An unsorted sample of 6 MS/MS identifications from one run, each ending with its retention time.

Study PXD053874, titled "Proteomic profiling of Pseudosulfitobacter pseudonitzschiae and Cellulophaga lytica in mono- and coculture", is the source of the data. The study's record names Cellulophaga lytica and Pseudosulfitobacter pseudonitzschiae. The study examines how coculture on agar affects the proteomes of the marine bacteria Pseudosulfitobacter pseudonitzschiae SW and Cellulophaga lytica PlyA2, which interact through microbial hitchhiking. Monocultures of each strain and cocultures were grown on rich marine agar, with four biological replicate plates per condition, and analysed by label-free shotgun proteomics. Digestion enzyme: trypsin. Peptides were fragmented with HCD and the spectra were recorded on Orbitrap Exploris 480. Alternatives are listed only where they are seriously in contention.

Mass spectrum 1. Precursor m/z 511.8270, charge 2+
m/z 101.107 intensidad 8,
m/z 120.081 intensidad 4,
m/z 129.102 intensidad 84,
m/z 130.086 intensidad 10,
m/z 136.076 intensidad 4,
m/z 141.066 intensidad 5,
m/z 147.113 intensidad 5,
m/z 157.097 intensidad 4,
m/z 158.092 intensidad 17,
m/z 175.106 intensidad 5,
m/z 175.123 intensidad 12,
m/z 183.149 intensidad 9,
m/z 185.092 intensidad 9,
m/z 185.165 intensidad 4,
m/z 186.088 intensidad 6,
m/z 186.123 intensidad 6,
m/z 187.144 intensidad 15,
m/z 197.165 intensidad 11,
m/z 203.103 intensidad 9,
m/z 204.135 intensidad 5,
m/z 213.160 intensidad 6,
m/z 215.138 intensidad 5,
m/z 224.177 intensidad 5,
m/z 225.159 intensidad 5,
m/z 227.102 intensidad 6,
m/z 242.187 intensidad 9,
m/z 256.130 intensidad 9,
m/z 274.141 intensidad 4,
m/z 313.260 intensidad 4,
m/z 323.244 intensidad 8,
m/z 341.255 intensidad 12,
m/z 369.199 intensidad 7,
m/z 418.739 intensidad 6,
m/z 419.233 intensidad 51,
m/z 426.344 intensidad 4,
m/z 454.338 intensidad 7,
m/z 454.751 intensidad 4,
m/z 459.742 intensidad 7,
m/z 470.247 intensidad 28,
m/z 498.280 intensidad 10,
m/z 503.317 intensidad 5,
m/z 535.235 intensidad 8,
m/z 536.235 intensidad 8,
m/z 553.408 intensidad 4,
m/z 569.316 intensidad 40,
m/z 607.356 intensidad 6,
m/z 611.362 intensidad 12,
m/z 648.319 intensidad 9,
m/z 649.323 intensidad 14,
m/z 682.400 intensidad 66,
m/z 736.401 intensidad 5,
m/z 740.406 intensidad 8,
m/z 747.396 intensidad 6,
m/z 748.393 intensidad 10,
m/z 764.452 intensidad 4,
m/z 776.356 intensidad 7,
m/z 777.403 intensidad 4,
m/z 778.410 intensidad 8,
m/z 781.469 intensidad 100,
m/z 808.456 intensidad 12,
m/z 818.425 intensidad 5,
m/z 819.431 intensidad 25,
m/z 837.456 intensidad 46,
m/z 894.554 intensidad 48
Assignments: y3 +GHR (369.199) | y4 +T (470.247) | y5 +V (569.316) | y6 +L (682.400) | y7 +V (781.469) | y8 +L (894.554) | b2 +KL (242.187) | b3 +V (341.255) | b4 +L (454.338) | b5 +V (553.408) | y1-NH3 (158.092) | b2-H2O (224.177) | b2-NH3 (225.159) | b3-H2O (323.244) | a1 (101.107) | a3 (313.260) | a4 (426.344) | precursor-NH3++ (503.317) | internal LV-CO (185.165) | internal LV (213.160)
Likeliest peptide: KLVLVTGHR
How sure: 0.99
Looks chimeric with: TTAVLSEDGK, charge 2, m/z 510.76; its peaks: y1 (147.113) | b2 (203.103) | y2 (204.135) | b3 (274.141) | y5 (535.235) | y6 (648.319) | y8 (818.425)
RT (min): 12.2

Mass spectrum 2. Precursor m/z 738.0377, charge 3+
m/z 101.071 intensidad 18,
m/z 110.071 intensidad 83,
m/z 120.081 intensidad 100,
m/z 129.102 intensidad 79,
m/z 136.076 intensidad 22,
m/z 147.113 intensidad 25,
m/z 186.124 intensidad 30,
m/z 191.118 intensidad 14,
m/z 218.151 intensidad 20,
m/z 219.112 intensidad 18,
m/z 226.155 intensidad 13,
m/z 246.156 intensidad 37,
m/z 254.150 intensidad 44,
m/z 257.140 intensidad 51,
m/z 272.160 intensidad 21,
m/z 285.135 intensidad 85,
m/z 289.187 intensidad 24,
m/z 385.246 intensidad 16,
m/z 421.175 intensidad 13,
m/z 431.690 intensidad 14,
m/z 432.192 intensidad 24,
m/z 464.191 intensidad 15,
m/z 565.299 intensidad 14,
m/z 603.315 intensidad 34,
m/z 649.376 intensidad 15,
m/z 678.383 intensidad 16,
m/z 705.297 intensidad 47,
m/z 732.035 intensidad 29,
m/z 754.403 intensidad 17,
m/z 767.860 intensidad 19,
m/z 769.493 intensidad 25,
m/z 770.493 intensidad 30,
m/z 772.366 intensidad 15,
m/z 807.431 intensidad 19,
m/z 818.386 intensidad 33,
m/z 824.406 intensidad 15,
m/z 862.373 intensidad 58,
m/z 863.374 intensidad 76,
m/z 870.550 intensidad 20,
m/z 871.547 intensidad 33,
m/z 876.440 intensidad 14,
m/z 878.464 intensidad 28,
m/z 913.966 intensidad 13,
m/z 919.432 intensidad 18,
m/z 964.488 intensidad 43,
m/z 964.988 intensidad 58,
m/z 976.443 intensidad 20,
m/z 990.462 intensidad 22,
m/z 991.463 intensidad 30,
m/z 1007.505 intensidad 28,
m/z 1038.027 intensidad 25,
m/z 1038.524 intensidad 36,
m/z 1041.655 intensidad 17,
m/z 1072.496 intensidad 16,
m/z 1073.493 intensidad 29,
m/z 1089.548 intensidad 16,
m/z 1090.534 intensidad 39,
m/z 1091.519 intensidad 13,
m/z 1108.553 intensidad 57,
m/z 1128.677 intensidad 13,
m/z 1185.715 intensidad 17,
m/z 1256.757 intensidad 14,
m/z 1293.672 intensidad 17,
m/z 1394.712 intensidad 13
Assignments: y1 +K (147.113) | y2 +A (218.151) | y3 +A (289.187) | y5 +FE (565.299) | y6 +I (678.383) | y7 +E (807.431) | y8 +A (878.464) | y9 +E (1007.505) | y10 +T (1108.553) | y12 +GK (1293.672) | y13 +T (1394.712) | y14++ +I (754.403) | y17++ +GFD (913.966) | y18++ +T (964.488) | y19++ +F (1038.027) | b2 +HF (285.135) | b6 (705.297) | b7 +I (818.386) | b8 +T (919.432) | b9 +G (976.443) | b14++ (767.860) | b15++ +I (824.406) | y1-H2O (129.102) | y3-NH3 (272.160) | y10-H2O (1090.534) | y10-NH3 (1091.519) | y16-H2O++ (876.440) | a2 (257.140) | precursor-H2O+++ (732.035) | internal GK (186.124) | internal TGFD (421.175) | Imm-H (110.071) | Imm-F (120.081) | y18++ M+1 (964.988) | y19++ M+1 (1038.524)
Likeliest peptide: HFTGFDITGKTEAEIFEAAK
How sure: 0.99
RT (min): 35.8

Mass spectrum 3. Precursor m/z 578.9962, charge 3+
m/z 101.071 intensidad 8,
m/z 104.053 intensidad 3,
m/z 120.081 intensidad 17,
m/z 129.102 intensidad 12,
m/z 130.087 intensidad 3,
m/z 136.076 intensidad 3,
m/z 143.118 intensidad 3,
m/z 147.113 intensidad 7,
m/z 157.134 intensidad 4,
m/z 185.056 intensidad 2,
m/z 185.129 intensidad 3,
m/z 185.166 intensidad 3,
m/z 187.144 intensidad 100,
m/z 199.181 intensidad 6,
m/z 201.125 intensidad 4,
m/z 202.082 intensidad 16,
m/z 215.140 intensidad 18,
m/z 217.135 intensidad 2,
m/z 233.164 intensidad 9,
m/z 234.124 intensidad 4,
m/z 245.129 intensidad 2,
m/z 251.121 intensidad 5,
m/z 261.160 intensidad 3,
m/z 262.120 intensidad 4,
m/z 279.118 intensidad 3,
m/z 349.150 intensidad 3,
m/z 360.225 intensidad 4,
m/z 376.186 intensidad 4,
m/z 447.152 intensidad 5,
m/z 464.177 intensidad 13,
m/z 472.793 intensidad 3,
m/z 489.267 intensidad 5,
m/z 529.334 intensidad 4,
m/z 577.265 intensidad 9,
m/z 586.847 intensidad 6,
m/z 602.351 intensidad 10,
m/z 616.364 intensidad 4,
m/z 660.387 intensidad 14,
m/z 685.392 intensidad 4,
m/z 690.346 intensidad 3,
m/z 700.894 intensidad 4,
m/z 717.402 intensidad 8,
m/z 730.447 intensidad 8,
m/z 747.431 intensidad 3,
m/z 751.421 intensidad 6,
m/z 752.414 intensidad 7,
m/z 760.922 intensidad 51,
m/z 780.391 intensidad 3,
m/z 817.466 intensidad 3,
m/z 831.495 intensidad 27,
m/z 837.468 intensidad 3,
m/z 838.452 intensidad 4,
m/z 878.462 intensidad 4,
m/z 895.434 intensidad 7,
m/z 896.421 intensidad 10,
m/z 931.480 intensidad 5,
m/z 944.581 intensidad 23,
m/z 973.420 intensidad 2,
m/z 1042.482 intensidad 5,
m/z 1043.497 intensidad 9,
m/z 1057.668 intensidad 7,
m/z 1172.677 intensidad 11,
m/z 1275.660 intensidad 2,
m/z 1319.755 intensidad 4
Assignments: y1 +K (147.113) | y3 +NV (360.225) | y4 +E (489.267) | y5 +L (602.351) | y6 +K (730.447) | y7 +T (831.495) | y8 +I (944.581) | y8++ (472.793) | y9 +I (1057.668) | y9++ (529.334) | y10++ +D (586.847) | y11 +F (1319.755) | y11++ (660.387) | y12++ +N (717.402) | y13++ +S (760.922) | y14++ +L (817.466) | b2 +TL (215.140) | y1-H2O (129.102) | y1-NH3 (130.087) | y13-NH3++ (752.414) | a2 (187.144) | internal LS (201.125) | internal SN (202.082) | internal NF-CO (234.124) | internal NF (262.120) | internal SNF (349.150) | internal FDI (376.186) | internal SNFD (464.177) | Imm-F (120.081)
Likeliest peptide: TLSNFDIITKLENVK
How sure: 0.99
RT (min): 38.3

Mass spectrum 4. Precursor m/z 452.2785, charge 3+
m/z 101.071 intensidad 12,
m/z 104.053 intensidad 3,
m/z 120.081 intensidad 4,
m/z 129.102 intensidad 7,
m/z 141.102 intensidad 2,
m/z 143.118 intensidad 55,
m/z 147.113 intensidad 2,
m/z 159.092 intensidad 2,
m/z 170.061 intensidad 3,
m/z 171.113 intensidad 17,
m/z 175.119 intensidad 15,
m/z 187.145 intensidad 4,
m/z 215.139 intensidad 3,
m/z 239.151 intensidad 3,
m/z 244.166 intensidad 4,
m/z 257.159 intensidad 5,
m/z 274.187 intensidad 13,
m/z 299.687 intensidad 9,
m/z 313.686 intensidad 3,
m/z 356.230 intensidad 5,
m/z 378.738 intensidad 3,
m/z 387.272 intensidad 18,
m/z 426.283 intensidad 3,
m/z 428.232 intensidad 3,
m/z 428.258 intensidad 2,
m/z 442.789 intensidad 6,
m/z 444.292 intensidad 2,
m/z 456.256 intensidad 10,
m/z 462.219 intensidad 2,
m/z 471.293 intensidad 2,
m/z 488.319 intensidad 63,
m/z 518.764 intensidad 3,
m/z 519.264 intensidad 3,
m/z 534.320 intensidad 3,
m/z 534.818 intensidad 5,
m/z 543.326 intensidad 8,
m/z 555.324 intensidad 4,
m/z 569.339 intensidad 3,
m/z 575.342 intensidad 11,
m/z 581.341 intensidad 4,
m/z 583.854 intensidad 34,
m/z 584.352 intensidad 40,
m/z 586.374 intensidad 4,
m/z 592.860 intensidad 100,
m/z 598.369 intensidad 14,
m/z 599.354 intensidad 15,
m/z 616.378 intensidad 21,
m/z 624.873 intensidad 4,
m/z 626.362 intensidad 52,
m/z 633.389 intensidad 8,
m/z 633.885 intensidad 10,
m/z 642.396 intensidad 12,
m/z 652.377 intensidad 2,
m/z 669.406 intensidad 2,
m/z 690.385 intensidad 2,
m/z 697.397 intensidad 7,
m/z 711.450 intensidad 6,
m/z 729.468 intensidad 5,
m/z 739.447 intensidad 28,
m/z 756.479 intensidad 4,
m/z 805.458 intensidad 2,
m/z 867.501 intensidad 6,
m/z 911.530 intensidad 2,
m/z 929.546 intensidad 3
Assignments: y1 +R (175.119) | y2 +V (274.187) | y3 +L (387.272) | y4 +T (488.319) | y5 +Q (616.378) | y6 +L (729.468) | y8 +AE (929.546) | y9++ +R (543.326) | y10++ +V (592.860) | y11++ +V (642.396) | b2 +AV (171.113) | b4 +VR (426.283) | b6 +AE (626.362) | b6++ (313.686) | b7 +L (739.447) | b8 +Q (867.501) | y2-NH3 (257.159) | y4-NH3 (471.293) | y5-H2O (598.369) | y5-NH3 (599.354) | y5-H2O++ (299.687) | y6-H2O (711.450) | y6-H2O++ (356.230) | y8-H2O (911.530) | y9-H2O++ (534.320) | y9-NH3++ (534.818) | y10-H2O++ (583.854) | y10-NH3++ (584.352) | y11-H2O++ (633.389) | y11-NH3++ (633.885) | a2 (143.118) | internal TL-CO (187.145) | internal TL (215.139) | internal VRAE (456.256) | Imm-Q (101.071)
Likeliest peptide: AVVRAELQTLVR
How sure: 0.99
RT (min): 25.6

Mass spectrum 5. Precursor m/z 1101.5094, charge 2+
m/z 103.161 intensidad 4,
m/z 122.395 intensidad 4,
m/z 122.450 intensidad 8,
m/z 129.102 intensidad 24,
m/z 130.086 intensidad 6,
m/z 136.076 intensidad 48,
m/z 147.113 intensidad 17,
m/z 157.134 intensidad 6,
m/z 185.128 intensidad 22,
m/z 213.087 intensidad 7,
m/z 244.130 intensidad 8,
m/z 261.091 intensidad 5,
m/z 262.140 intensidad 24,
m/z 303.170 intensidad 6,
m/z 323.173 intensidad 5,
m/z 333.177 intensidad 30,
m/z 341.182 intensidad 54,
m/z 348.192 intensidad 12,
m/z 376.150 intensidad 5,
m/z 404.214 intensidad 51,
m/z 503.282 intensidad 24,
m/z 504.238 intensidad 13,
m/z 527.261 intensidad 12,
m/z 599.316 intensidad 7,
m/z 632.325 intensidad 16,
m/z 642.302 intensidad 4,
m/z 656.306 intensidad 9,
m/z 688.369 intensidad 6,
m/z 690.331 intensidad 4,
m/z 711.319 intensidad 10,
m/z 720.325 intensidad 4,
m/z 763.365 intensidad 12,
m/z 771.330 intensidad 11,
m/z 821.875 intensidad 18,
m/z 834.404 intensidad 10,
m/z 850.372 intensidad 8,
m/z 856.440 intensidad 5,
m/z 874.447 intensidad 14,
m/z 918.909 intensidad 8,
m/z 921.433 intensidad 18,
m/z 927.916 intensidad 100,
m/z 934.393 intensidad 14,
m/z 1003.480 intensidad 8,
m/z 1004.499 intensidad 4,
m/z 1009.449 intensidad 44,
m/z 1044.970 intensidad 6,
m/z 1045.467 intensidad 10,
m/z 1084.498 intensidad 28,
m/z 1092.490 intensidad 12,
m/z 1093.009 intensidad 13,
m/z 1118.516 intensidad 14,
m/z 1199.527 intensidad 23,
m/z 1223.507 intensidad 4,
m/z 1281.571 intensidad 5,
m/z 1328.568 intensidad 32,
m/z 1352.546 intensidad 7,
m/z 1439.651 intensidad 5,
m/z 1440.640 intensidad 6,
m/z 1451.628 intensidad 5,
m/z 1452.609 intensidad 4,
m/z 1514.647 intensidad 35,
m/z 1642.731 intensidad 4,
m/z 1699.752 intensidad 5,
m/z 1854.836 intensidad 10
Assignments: y1 +K (147.113) | y2 +D (262.140) | y3 +A (333.177) | y4 +A (404.214) | y5 +V (503.282) | y6 +E (632.325) | y7 +M (763.365) | y8 +A (834.404) | y9 +S (921.433) | y10 +Y (1084.498) | y11 +D (1199.527) | y12 +E (1328.568) | y13 +W (1514.647) | y14 +K (1642.731) | y14++ (821.875) | y16 +PD (1854.836) | y16++ (927.916) | y17++ +Y (1009.449) | y18++ +A (1044.970) | b2 +IA (185.128) | b3 +Y (348.192) | b6 +PDK (688.369) | b7 +W (874.447) | b8 +E (1003.480) | b9 +D (1118.516) | b10 +Y (1281.571) | b12 +SA (1439.651) | b12++ (720.325) | b14++ +ME (850.372) | y1-H2O (129.102) | y1-NH3 (130.086) | y2-H2O (244.130) | y16-H2O++ (918.909) | b7-H2O (856.440) | b12-H2O++ (711.319) | a2 (157.134) | precursor-H2O++ (1092.490) | internal PD (213.087) | internal ME (261.091) | internal PDK (341.182) | internal YPD (376.150) | internal PDKW (527.261) | internal PDKWE (656.306) | internal PDKWED (771.330) | Imm-Y (136.076) | y18++ M+1 (1045.467)
Likeliest peptide: IAYPDKWEDYSAMEVAADK
How sure: 0.99
RT (min): 31.5

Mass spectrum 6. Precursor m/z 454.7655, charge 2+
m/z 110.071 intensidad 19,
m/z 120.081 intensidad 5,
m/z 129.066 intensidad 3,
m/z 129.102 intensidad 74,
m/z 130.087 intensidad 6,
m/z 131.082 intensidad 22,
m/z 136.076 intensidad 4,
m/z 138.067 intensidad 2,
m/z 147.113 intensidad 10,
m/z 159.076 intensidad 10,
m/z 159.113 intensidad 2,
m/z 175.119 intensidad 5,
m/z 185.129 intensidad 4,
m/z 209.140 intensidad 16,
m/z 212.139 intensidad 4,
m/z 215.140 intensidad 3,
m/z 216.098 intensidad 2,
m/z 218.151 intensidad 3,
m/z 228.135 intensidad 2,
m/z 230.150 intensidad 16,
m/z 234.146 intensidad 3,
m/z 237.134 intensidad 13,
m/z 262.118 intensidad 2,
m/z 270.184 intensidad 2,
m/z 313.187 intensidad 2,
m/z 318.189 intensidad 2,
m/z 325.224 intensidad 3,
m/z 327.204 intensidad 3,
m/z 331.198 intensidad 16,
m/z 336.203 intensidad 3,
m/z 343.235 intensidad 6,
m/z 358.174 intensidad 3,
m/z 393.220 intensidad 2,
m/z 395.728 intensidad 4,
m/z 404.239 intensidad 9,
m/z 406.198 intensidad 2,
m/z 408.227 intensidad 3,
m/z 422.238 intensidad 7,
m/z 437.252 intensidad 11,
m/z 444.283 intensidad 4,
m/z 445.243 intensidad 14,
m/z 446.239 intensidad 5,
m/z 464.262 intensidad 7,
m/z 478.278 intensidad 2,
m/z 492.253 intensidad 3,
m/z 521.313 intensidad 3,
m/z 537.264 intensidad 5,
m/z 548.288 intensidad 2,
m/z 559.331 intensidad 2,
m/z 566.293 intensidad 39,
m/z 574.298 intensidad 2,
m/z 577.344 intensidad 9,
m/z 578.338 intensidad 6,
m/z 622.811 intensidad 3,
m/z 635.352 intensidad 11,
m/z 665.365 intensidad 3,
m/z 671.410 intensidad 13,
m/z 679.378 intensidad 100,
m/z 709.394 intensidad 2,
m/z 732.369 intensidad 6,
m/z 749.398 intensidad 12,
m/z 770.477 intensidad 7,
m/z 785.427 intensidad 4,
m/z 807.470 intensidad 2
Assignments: y1 +R (175.119) | y3 +YV (437.252) | y4 +E (566.293) | y5 +I (679.378) | y6 +K (807.470) | y6++ (404.239) | b2 +TK (230.150) | b3 +I (343.235) | y4-H2O (548.288) | y6-NH3++ (395.728) | b2-H2O (212.139) | b3-H2O (325.224) | internal IEY (406.198) | Imm-Y (136.076)
Likeliest peptide: TKIEYVR
How sure: 0.99
RT (min): 12.0